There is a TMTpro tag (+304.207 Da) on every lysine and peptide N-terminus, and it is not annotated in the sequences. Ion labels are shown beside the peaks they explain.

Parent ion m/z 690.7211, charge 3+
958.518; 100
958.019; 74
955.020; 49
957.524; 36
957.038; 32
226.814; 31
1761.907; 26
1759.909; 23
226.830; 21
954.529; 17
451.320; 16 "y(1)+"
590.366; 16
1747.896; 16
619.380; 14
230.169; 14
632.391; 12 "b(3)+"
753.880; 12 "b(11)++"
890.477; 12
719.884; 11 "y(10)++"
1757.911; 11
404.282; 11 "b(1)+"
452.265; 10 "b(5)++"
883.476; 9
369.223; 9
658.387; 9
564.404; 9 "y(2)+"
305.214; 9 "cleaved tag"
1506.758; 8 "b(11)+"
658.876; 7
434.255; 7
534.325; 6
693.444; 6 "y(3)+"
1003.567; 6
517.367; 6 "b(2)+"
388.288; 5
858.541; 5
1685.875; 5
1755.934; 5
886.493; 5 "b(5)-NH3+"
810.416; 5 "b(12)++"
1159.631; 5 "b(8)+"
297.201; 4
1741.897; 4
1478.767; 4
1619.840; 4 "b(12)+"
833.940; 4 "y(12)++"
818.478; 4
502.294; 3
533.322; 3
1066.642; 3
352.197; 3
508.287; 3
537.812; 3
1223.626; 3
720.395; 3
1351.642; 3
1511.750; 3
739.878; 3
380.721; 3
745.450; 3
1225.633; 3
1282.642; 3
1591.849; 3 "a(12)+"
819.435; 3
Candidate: VIDRDQAGSMELK
Confidence: secure, 99%
Other possibilities: none in contention
Elemental formula: C76[13C]14H154N20[15N]4O28S; Theoretical neutral mass: 2069.1436 Da; Share of listed intensity explained: 17%; Bonds covered: 8 of 12; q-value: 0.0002
Probably mixed in: EVLEDLHAGKPPR, 3+, precursor 690.40. Ions: y(3)+ 369.223, b(2)+ 533.322, y(5)+ 858.541, b(5)+ 890.477, b(6)+ 1003.567, y(7)+ 1066.642

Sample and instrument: Protease: trypsin. Run on Orbitrap Fusion Lumos.